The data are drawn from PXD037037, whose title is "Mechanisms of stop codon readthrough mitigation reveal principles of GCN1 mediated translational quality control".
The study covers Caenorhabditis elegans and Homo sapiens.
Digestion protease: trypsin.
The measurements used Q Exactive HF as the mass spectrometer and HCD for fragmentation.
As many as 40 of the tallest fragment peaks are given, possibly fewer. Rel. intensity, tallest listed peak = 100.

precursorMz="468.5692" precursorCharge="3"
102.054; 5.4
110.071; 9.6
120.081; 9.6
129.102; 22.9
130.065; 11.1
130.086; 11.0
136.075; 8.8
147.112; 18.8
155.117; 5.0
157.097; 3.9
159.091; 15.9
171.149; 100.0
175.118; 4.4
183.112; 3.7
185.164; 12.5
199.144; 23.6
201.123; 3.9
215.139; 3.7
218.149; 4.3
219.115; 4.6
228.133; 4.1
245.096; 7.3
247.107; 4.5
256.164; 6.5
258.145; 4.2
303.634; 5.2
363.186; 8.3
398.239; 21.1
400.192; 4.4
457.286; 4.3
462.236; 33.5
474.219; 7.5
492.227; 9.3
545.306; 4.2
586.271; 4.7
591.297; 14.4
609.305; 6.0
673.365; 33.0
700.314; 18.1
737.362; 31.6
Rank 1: NREWNIVESEK [very strong, 99%]
Mods: none
Calculated mass: 1402.6841 Da
Precursor error: +1.2 ppm
Bond coverage: 7 of 10
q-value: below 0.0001
Protein match: RNA polymerase-associated protein RTF1 homolog (RTF1, Q92541)
Location: 567-577
Organism: Homo sapiens
Measured neutral mass: 1402.686 Da
Order not shown by the fragments: N1-E3, S9-E10
Matched peaks: 147.112 = y1 +K | 363.186 = y3 +SE | 492.227 = y4 +E | 591.297 = y5 +V | 400.192 = b3 +NRE | 586.271 = b4 +W | 700.314 = b5 +N | 129.102 = y1-H2O | 130.086 = y1-NH3 | 258.145 = y2-H2O | 474.219 = y4-H2O | 102.054 = immonium E | 159.091 = immonium W